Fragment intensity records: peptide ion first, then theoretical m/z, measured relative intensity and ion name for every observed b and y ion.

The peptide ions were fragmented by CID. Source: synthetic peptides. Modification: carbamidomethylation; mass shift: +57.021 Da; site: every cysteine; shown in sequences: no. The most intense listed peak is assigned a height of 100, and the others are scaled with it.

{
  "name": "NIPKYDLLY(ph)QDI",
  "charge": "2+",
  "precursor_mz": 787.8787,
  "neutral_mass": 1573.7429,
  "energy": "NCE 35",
  "peaks": [[228.134,2,"b2"],[375.187,6,"y3"],[479.274,1,"b8^2"],[600.789,5,"b9^2"],[616.345,1,"b5"],[618.217,8,"y4"],[664.818,12,"b10^2"],[674.315,100,"y10^2"],[722.331,43,"b11^2"],[730.857,6,"y11^2"],[731.372,11,"b6"],[844.456,4,"b7"],[957.540,12,"b8"],[959.412,2,"y7"],[1122.475,2,"y8"],[1200.570,15,"b9"],[1328.629,4,"b10"],[1347.623,29,"y10"],[1443.656,1,"b11"]]
}

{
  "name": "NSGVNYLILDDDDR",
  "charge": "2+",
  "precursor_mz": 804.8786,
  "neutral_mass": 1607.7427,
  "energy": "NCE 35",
  "peaks": [[259.104,5,"b3"],[290.146,4,"y2"],[358.172,7,"b4"],[405.173,3,"y3"],[472.215,3,"b5"],[520.200,13,"y4"],[635.227,57,"y5"],[675.830,1,"y11^2"],[704.341,4,"y12^2"],[747.857,4,"y13^2"],[748.362,100,"b7"],[861.395,65,"y7"],[974.479,52,"y8"],[1089.557,6,"b10"],[1137.542,16,"y9"],[1204.584,2,"b11"],[1251.585,40,"y10"],[1319.611,3,"b12"],[1350.654,2,"y11"],[1407.675,6,"y12"]]
}

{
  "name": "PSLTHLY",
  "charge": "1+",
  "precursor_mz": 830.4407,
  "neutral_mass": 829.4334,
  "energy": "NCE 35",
  "peaks": [[399.224,1,"b4"],[432.224,11,"y3"],[533.272,6,"y4"],[536.283,27,"b5"],[646.356,4,"y5"],[649.367,100,"b6"],[733.388,2,"y6"]]
}

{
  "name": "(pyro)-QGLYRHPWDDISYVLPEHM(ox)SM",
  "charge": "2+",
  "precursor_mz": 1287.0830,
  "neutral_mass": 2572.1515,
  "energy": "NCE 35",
  "peaks": [[521.185,8,"y4"],[601.309,6,"b5"],[650.227,2,"y5"],[682.823,26,"b11^2"],[738.368,9,"b6"],[747.280,53,"y6"],[807.870,1,"b13^2"],[857.405,4,"b14^2"],[860.364,25,"y7"],[913.947,3,"b15^2"],[959.432,6,"y8"],[986.932,1,"y16^2"],[1021.500,5,"b8"],[1026.994,2,"b17^2"],[1064.983,3,"y17^2"],[1095.524,16,"b18^2"],[1122.496,6,"y9"],[1136.527,72,"b9"],[1146.514,5,"y18^2"],[1169.042,17,"b19^2"],[1203.056,2,"y19^2"],[1209.528,9,"y10"],[1212.557,4,"b20^2"],[1231.567,3,"y20^2"],[1251.554,54,"b10"],[1322.612,21,"y11"],[1364.638,13,"b11"],[1437.639,28,"y12"],[1451.670,3,"b12"],[1552.666,3,"y13"],[1614.734,14,"b13"],[1713.802,43,"b14"],[1826.886,100,"b15"],[1835.798,6,"y15"],[1923.939,1,"b16"]]
}